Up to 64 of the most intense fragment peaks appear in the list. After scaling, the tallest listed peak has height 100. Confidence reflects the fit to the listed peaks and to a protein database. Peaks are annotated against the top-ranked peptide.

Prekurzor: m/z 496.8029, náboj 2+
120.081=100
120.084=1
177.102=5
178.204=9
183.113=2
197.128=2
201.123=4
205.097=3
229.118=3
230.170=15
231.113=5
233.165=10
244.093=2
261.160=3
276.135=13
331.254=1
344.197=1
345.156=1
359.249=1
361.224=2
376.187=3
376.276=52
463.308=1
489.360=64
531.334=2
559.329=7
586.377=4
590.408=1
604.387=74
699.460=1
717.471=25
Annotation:
120.08: imm(F)
177.10: internal GF-CO
201.12: internal LD-CO
205.10: internal GF
229.12: internal LD
230.17: whole tag
233.17: internal FL-CO
261.16: internal FL
276.14: b(3)
359.25: y(1)-NH3
376.19: internal FLD
376.28: y(1)
489.36: y(2)
586.38: y(3)-H2O
604.39: y(3)
699.46: y(4)-H2O
717.47: y(4)
Possible sequences:
  AGFLDLK[TMT6plex] (probable)
Precursor error: +0.7 ppm
Explained intensity: 91%
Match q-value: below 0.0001
Organism: Mus musculus
Measured neutral mass: 991.591 Da
Residues whose order the peaks leave open: A1-F3

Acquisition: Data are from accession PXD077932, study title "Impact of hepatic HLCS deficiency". The sample material stems from Mus musculus. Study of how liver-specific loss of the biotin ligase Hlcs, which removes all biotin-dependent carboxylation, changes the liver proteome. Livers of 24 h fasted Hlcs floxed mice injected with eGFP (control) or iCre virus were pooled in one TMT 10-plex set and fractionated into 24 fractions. Recorded for this sample: run type: fraction series; material: liver; genotype: Hlcs floxed; time: 24 h fasted; tmt mix: eGFP-injected control and iCre-injected Hlcs liver knockout; fraction: 3. Proteins were proteolysed with trypsin. Tandem mass spectra were obtained on Orbitrap Fusion Lumos by means of HCD fragmentation.